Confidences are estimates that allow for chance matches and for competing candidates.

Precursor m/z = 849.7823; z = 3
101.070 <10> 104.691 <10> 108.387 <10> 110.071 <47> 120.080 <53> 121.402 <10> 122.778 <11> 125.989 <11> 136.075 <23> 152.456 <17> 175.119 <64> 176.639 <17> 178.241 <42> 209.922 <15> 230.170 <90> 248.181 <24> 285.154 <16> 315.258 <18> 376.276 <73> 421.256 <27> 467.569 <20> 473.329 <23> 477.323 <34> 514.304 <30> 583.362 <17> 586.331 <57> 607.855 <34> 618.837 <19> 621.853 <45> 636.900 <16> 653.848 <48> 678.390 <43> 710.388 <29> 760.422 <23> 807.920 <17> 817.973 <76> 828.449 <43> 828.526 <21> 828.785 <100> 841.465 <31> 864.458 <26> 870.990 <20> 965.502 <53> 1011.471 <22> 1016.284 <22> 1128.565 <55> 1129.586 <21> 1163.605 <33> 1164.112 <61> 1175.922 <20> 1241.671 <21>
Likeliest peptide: [+229.1629]-MK[+229.1629]PM[+15.9949]EGSALYTGSALDFVR, probability 45%; else [+229.1629]-M[+15.9949]K[+229.1629]PMEGSALYTGSALDFVR, probability 45%
Organism: Felis catus; Observed mass: 2546.325 Da
Ions assigned, taking the likeliest candidate:
- 828.785: p-CH4SO^3+ M+1
- 230.170: whole tag
- 175.119: y1
- 1128.565: y10
- 120.080: immonium F
- 965.502: y9
- 653.848: b8^2+
- 828.449: p-CH4SO^3+
- 710.388: b9^2+
- 421.256: y3
- 864.458: y8
- 136.075: immonium Y

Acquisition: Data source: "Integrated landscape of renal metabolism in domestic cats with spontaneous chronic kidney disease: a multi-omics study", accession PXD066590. The sample comes from Felis catus. Recorded for this sample: material: kidney medulla. Enzymatic digestion was performed using trypsin. Data were collected on Orbitrap Fusion Lumos.